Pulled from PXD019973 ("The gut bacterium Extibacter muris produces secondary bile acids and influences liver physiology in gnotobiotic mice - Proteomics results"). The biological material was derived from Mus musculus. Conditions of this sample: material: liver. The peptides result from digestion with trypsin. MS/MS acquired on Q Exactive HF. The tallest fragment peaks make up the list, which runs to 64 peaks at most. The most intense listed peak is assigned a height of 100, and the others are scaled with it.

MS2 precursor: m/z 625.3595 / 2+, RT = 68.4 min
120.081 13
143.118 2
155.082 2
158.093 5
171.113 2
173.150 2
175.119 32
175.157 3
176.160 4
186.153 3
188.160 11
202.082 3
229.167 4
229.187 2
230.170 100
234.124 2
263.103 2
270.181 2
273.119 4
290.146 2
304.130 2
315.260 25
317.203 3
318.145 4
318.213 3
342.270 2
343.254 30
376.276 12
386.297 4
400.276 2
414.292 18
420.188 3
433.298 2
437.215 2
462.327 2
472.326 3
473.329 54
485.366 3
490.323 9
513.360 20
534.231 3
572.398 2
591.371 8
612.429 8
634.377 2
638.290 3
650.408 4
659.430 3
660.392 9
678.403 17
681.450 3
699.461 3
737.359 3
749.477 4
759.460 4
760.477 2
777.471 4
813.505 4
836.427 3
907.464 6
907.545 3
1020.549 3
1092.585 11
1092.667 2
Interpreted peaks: y(1) = 175.12 | y(2) = 290.15 | y(3) = 437.22 | y(5) = 638.29 | y(6) = 737.36 | y(7) = 836.43 | y(8) = 907.46 | b(1) = 343.25 | b(2) = 414.29 | b(3) = 513.36 | b(4) = 612.43 | b(5) = 699.46 | b(6) = 813.51 | y(1)-NH3 = 158.09 | y(2)-NH3 = 273.12 | y(3)-NH3 = 420.19 | y(4)-NH3 = 534.23 | b(5)-H2O = 681.45 | a(1) = 315.26 | a(2) = 386.30 | a(3) = 485.37 | AVV internal = 270.18 | imm(F) = 120.08 | intact tag = 230.17
What it could be:
1) (+229.16)-LAVVSNFDR (99%)
Calculated monoisotopic mass: 1248.7029 Da
Precursor mass error: +1.2 ppm
Matched intensity: 58%
Bonds covered: 8 of 8
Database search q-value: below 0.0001
Organism: Mus musculus
Measured neutral mass: 1248.704 Da
Order not fixed by the main ion series: none
Apparently also in the isolation window: (+229.16)-IFTSVPK(+229.16), charge 2, m/z 625.40; its peaks: y(1) = 376.28 | y(2) = 473.33 | b(2) = 490.32 | y(3) = 572.40 | b(3) = 591.37 | y(4) = 659.43 | b(4) = 678.40 | y(5) = 760.48 | b(5) = 777.47 | y(6) = 907.55